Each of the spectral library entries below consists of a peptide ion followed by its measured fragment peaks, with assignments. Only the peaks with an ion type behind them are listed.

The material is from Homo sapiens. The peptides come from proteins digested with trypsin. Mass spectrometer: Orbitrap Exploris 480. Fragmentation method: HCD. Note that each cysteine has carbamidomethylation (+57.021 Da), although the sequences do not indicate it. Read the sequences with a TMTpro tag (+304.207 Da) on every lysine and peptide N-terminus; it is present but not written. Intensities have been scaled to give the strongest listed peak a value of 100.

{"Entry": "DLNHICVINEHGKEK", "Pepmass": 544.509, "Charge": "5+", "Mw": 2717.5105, "x": [110.071,305.214,392.717,420.241,451.320,529.274,535.347,578.806,580.361,647.368], "intensity": [100,25,19,11,42,10,15,5,5,30], "label": ["imm H","cleaved tag","b4^2","b1","y1","b6^2","y4^2","b7^2","y2","b3"]}
How sure: firm, 99%

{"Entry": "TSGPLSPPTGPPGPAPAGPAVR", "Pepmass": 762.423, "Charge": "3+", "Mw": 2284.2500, "x": [175.119,252.134,296.161,305.214,334.198,353.182,406.262,493.293,495.279,499.299,543.807,550.316,667.388,719.894,732.458,760.453,819.489,829.474,835.479,847.485,892.501,989.552,1086.606,1143.627,1244.675,1341.727], "intensity": [54,19,16,71,13,18,29,13,18,12,78,68,45,58,41,39,23,41,53,72,35,100,49,26,21,26], "label": ["y1","GPP internal","PPT internal","cleaved tag","y7^2","PPTG internal","b1","b2","y11^2","y5","y12^2","b3","y7","y16^2","a5","b5","a6","b6-H2O","y9","b6","y10","y11","y12","y13","y14","y15"]}
How sure: firm, 99%

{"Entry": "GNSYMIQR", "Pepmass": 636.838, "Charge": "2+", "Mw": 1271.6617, "x": [112.087,136.076,158.092,175.119,286.151,303.177,305.214,362.235,365.145,382.142,399.233,416.261,476.279,535.315,545.301,547.302,563.311,698.379,708.359,710.366,726.374,797.402,829.419,857.414,894.413,911.440,970.498], "intensity": [15,42,19,100,27,14,32,6,8,5,8,12,11,6,7,12,41,20,6,10,62,9,9,46,11,6,7], "label": ["imm R-NH3","imm Y","y1-NH3","y1","y2-NH3","y2","cleaved tag","b1","NSY internal","SYM internal","y3-NH3","y3","b2","a3","b3-H2O","y4","b3","a4","b4-H2O","y5","b4","y6","a5","b5","y7-NH3","y7","b6"]}
How sure: firm, 99%

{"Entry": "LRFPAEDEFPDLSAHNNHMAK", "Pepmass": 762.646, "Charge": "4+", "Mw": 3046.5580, "x": [110.071,120.081,213.087,252.109,287.703,305.214,366.152,418.298,451.320,522.357,567.317,578.305,631.839,653.398,704.441,705.373,790.456,811.412,867.954,902.465,904.502,911.471,937.983,1133.627,1262.671,1381.744,1409.739], "intensity": [100,29,15,12,6,14,8,7,28,39,32,7,27,31,11,23,12,41,7,12,5,12,8,9,11,8,10], "label": ["imm H","imm F","PD internal","HN internal","b2^2","cleaved tag","HNN internal","b1","y1","y2","b7^2","y7^2","b8^2","y3","b3-NH3","b9^2","y4","b11^2","b12^2","b13-H2O^2","y5","b13^2","b14-H2O^2","b7","b8","a9","b9"]}
How sure: firm, 99%

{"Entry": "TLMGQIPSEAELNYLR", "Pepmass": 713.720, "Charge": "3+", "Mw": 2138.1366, "x": [136.076,175.119,305.214,406.262,519.346,650.386,678.392,707.407,807.472,835.466,878.472,1094.546,1191.600], "intensity": [70,59,59,38,96,47,25,34,19,97,32,38,100], "label": ["imm Y","y1","cleaved tag","b1","b2","b3","y5","b4","a5","b5","y7","y9","y10"]}
How sure: firm, 99%